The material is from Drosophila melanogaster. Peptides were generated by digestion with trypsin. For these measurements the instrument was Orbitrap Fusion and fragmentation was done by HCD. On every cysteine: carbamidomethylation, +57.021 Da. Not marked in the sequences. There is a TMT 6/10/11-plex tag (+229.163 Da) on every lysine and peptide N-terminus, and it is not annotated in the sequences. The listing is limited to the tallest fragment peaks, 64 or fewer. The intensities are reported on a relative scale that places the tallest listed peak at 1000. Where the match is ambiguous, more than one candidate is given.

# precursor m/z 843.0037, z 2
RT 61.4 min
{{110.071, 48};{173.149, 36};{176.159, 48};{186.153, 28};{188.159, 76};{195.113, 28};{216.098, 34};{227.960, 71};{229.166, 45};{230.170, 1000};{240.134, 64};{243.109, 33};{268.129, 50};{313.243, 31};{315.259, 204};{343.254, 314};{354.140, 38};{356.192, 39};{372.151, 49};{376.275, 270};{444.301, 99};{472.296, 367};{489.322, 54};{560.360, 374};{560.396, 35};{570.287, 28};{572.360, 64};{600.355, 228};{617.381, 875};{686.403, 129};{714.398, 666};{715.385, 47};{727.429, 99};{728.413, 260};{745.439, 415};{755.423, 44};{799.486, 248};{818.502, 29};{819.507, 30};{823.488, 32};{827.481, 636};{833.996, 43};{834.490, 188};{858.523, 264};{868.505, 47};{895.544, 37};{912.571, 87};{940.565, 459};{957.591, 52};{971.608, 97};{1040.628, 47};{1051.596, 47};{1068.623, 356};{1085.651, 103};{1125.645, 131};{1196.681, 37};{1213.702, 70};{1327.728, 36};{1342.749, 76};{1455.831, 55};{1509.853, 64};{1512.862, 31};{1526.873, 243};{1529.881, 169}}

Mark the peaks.
tag ion = 230.170, y4 = 617.381, b4 = 714.398, b5 = 827.481, b6 = 940.565, y5 = 745.439, y3 = 560.360, b2 = 472.296, b7 = 1068.623, b1 = 343.254, y1 = 376.275, y6 = 858.523, y5-NH3 = 728.413, a5 = 799.486, b3 = 600.355, a1 = 315.259, p-NH3^2 = 834.490, b8 = 1125.645, a4 = 686.403, y8 = 1085.651, y5-H2O = 727.429, a2 = 444.301, y7 = 971.608, a6 = 912.571, y10 = 1342.749, y9 = 1213.702, a3 = 572.360, EQN internal = 372.151, b7-NH3 = 1051.596, a7 = 1040.628, p-H2O^2 = 833.996, QNL internal = 356.192, EQN-H2O internal = 354.140, y9-NH3 = 1196.681, QN internal = 243.109

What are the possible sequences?
LEQNLIQGPSK
Match confidence: high

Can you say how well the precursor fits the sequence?
The error is +0.2 ppm relative to the theoretical m/z of 843.0035.